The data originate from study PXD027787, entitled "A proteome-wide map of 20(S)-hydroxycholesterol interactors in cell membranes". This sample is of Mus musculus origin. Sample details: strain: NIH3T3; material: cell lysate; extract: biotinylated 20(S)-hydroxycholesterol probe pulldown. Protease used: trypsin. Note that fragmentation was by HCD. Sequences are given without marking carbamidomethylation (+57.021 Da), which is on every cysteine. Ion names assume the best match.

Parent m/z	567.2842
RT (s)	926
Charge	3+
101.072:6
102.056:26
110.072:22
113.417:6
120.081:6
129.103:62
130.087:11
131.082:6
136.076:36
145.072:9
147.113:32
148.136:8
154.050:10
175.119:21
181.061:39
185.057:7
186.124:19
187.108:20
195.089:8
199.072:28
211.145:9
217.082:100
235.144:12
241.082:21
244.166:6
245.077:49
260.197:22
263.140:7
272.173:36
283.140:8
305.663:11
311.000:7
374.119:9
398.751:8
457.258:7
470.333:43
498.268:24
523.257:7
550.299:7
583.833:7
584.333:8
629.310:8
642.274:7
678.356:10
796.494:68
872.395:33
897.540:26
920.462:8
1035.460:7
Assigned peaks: y1 +K 147.113, y2 +L 260.197, y4 +PL 470.333, y7 +PTQ 796.494, y7^2+ 398.751, y8 +T 897.540, b2 +DE 245.077, b3 +E 374.119, y1-H2O 129.103, y1-NH3 130.087, a2 217.082, imm. Q 101.072, imm. E 102.056
Best candidate: DEEEDGKTPTQPLLK [0.99]
Error: -0.3 ppm | Backbone bonds with an ion: 7 of 14 | Protein match: Solute carrier family 12 member 2 (Slc12a2, P55012) | Location: 970-984 | Taxon: Mus musculus | Order not fixed by the main ion series: D1-E2, E4-K7, P9-Q11, P12-L13